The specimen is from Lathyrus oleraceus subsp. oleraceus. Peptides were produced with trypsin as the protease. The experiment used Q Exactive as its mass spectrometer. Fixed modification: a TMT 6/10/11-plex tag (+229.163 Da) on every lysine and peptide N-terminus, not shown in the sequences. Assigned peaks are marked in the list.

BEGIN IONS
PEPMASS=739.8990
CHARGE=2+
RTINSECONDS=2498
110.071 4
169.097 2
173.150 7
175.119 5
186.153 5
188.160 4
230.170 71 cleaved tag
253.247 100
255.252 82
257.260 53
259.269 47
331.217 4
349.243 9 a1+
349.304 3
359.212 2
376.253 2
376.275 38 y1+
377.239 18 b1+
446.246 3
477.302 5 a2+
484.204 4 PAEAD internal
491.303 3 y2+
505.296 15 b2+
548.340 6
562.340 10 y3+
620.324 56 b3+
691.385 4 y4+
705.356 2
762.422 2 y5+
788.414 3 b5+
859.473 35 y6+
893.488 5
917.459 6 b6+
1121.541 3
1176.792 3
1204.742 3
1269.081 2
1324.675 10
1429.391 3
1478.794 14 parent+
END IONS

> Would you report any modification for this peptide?
No, none to report.

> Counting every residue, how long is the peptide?
9 residues in total.

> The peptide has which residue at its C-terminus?
Lysine [K].

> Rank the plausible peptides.
* FQDPAEADK - 0.99

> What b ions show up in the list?
b1, b2, b3, b5 and b6.

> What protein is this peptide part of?
VAMP-like protein ykt61 (KIW84_041869, A0A9D5AM03, Pisum sativum), residues 131 to 139 (other genes whose proteins hold it: 1).